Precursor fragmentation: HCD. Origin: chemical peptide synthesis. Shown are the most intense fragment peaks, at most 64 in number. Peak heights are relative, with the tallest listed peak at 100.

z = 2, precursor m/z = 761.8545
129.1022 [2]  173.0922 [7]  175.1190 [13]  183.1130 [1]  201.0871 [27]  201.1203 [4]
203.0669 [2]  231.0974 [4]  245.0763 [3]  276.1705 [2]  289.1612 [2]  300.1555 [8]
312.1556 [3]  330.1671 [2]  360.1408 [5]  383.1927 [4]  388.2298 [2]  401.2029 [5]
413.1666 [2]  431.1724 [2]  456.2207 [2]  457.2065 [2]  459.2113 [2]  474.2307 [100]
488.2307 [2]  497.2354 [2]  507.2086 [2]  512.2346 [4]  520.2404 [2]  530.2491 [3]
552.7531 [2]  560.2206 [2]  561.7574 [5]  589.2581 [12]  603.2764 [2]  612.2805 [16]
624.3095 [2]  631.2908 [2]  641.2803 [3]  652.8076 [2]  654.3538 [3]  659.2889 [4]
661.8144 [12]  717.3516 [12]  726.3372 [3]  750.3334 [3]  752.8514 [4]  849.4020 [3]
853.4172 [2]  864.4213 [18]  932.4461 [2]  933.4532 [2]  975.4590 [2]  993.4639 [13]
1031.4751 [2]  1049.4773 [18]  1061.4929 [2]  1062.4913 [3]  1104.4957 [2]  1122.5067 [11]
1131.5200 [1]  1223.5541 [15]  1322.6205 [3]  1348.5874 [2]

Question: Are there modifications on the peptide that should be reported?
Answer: Nope.

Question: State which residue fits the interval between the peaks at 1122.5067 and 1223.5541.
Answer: The distance between the peaks is 101.0474, which fits the residue mass of threonine (T), 101.0477.

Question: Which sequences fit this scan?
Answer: AEVTEEFKDPSDR
Confidence: 99%
Runners-up: nothing close

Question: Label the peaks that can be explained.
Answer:
173.0922  a2
175.1190  y1
201.0871  b2
203.0669  internal SD
231.0974  internal TE
276.1705  internal FK
300.1555  b3
312.1556  internal EVT-H2O
330.1671  internal EVT
360.1408  internal TEE
383.1927  b4-H2O
401.2029  b4
456.2207  y4-H2O
457.2065  y4-NH3
459.2113  b8-NH3²⁺
474.2307  y4
488.2307  y8-H2O²⁺
497.2354  y8²⁺
507.2086  internal TEEF
512.2346  b5-H2O
520.2404  internal EFKD
530.2491  b5
552.7531  y9-H2O²⁺
561.7574  y9²⁺
589.2581  y5
603.2764  y10-H2O²⁺
612.2805  y10²⁺
631.2908  a6
641.2803  b6-H2O
652.8076  y11-H2O²⁺
659.2889  b6
661.8144  y11²⁺
717.3516  y6
726.3372  y12²⁺
752.8514  prec-H2O²⁺
864.4213  y7
975.4590  y8-H2O
993.4639  y8
1031.4751  b9-H2O
1049.4773  b9
1104.4957  y9-H2O
1122.5067  y9
1223.5541  y10
1322.6205  y11
1348.5874  b12